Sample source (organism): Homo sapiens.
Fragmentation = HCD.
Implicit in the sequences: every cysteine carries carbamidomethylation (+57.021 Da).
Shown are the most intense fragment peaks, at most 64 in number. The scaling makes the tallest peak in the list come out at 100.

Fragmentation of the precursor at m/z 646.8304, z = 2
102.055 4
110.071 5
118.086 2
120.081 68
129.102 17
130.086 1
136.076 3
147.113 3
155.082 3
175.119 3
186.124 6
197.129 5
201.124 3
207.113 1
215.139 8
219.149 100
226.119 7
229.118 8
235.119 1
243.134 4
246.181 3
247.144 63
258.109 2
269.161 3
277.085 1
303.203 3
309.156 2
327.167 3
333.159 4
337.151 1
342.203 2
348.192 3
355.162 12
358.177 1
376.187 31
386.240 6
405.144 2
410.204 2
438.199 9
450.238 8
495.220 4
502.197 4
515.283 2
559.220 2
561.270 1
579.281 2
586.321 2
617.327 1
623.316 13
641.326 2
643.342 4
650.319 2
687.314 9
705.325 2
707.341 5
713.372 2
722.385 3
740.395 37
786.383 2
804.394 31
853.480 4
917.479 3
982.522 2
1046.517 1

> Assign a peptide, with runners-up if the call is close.
1. FVELPGAEM(+15.99)GKV (0.99)

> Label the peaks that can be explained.
102.055: immonium E
118.086: y1
120.081: immonium F
155.082: int. PG
186.124: int. GK
201.124: int. VE-CO
215.139: int. EL-CO
219.149: a2
226.119: int. PGA
229.118: int. VE
243.134: int. EL
246.181: y2
247.144: b2
258.109: int. GAE
277.085: int. EM(+15.99)
303.203: y3
333.159: int. M(+15.99)GK
342.203: int. VEL
348.192: a3
355.162: int. PGAE
358.177: b3-H2O
376.187: b3
386.240: y4-CH4SO
405.144: int. GAEM(+15.99)
450.238: y4
502.197: int. PGAEM(+15.99)
515.283: y5-CH4SO
559.220: int. PGAEM(+15.99)G
561.270: y5-H2O
579.281: y5
586.321: b5
643.342: b6
650.319: y6
707.341: y7
740.395: y8-CH4SO
786.383: y8-H2O
804.394: y8
853.480: y9-CH4SO
917.479: y9
982.522: y10-CH4SO
1046.517: y10

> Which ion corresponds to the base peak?
Ion: a2. m/z: 219.149. Corresponds to the first 2 residues (FV), charge 1+, minus CO.

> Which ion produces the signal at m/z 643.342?
The ion observed at m/z 643.342 is b6. It represents the first 6 residues (FVELPG), charge 1+.